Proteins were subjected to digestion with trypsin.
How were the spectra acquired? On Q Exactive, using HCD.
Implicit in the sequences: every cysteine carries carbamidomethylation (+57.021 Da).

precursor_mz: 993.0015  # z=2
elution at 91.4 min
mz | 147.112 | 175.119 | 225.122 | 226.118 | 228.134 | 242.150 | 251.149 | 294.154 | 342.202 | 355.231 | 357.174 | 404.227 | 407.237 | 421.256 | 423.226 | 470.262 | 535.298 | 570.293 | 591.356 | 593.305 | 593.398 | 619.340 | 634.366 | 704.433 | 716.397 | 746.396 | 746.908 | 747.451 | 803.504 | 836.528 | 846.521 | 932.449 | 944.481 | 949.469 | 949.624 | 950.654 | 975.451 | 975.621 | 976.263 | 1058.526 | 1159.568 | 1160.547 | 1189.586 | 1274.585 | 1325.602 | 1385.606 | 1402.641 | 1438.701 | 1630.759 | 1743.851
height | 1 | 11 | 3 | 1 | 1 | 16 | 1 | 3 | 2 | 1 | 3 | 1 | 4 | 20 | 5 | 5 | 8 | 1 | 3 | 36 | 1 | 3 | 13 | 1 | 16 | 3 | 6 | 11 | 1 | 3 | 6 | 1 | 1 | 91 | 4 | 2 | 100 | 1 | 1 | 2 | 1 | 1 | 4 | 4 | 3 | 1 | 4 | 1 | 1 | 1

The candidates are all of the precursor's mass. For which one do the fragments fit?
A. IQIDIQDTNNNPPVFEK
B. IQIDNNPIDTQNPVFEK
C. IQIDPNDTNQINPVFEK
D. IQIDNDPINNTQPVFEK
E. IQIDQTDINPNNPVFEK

Choose A, IQIDIQDTNNNPPVFEK.

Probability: 99%
Annotation: y(1) at 147.112, b(2)-NH3 at 225.122, b(2) at 242.150, b(3) at 355.231, y(3) at 423.226, b(4) at 470.262, y(5) at 619.340, y(6) at 716.397, y(8) at 944.481, y(9) at 1058.526, y(10) at 1159.568, y(11) at 1274.585, y(12)-NH3 at 1385.606, y(12) at 1402.641, y(14) at 1630.759, y(15) at 1743.851